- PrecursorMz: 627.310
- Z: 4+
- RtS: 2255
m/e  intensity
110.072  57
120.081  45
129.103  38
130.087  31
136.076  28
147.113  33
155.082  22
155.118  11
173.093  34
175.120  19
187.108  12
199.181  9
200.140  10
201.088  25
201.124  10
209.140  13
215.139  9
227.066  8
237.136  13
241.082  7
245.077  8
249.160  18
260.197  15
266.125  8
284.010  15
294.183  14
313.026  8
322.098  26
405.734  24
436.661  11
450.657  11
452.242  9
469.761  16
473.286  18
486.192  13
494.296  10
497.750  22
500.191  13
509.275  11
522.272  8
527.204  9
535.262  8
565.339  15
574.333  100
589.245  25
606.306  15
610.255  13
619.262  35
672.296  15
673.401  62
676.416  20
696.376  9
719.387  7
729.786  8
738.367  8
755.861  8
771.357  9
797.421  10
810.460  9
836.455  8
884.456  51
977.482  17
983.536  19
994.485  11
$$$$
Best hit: [Acetyl]-EGVNDVRKGAC[Carbamidomethyl]ASHVSTMASFLK - good
Formula: C105H172N32O35S2
Monoisotopic mass: 2505.2104 Da
Intensity explained: 30%
Source protein: Drebrin-like protein (DBNL, Q9UJU6)
Protein positions: 87-109
Measured neutral mass: 2505.211 Da
Stretches of unproven order: E1-H14, S20-F21
Assigned peaks:
| m/z | ion |
|---|---|
| 110.072 | immonium H |
| 120.081 | immonium F |
| 129.103 | y1-H2O |
| 130.087 | y1-NH3 |
| 147.113 | y1 |
| 201.088 | a2 |
| 260.197 | y2 |
| 494.296 | y4 |
| 565.339 | y5 |
| 696.376 | y6 |
| 797.421 | y7 |
| 884.456 | y8 |
| 983.536 | y9 |

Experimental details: The sample comes from Homo sapiens. Fragmentation method: HCD.